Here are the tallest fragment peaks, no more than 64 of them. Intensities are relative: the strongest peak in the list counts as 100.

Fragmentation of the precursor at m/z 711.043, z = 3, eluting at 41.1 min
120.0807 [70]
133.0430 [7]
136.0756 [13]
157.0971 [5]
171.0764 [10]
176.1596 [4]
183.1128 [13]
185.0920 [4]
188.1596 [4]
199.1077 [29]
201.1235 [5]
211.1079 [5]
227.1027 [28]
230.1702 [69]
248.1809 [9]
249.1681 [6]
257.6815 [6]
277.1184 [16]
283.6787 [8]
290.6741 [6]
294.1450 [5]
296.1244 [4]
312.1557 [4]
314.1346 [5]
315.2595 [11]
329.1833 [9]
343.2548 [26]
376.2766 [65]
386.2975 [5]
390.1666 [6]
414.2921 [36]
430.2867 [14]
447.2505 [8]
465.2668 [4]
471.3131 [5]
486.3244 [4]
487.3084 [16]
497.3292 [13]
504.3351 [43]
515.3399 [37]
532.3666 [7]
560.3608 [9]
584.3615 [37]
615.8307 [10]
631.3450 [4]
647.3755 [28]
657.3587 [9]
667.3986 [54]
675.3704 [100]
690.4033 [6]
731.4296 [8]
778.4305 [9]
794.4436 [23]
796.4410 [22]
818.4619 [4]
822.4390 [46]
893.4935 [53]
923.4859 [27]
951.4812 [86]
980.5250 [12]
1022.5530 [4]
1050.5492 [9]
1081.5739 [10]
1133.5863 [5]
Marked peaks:
120.0807  imm F
133.0430  imm C(cam)
136.0756  imm Y
157.0971  int. SP-CO
183.1128  int. VT-H2O
185.0920  int. SP
199.1077  int. PE-CO
201.1235  int. VT
227.1027  int. PE
230.1702  intact tag
277.1184  int. FE
296.1244  int. SPE-H2O
314.1346  int. SPE
315.2595  a1
343.2548  b1
376.2766  y1
386.2975  a2
390.1666  int. PEY
414.2921  b2
447.2505  y5²⁺
486.3244  y2-H2O
487.3084  y2-NH3
497.3292  b3-H2O
504.3351  y2
515.3399  b3
647.3755  a4
657.3587  b4-H2O
667.3986  y3
675.3704  b4
778.4305  y4-H2O
794.4436  a5
796.4410  y4
822.4390  b5
893.4935  y5
923.4859  a6
951.4812  b6
980.5250  y6
1022.5530  a7
1050.5492  b7
1081.5739  y7
1133.5863  b8-H2O
Suggested sequence: (tmt)-LATC(cam)FEVTSPEYQK(tmt), very strong
Formula: C90[13C]8H153N19[15N]2O29S | Calculated monoisotopic mass: 2130.1073 Da | Cleavages seen: 13 of 13 | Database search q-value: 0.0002 | From protein: Alsin (Als2, P0C5Y8) | Order not shown by the fragments: none

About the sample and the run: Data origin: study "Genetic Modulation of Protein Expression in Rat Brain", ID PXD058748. This sample is of Rattus norvegicus origin. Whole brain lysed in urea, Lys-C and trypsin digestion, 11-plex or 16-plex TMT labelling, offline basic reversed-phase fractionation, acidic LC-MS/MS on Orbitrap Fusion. Conditions of this sample: material: whole brain. Protease: trypsin. Precursors were fragmented using HCD; instrument: Orbitrap Fusion.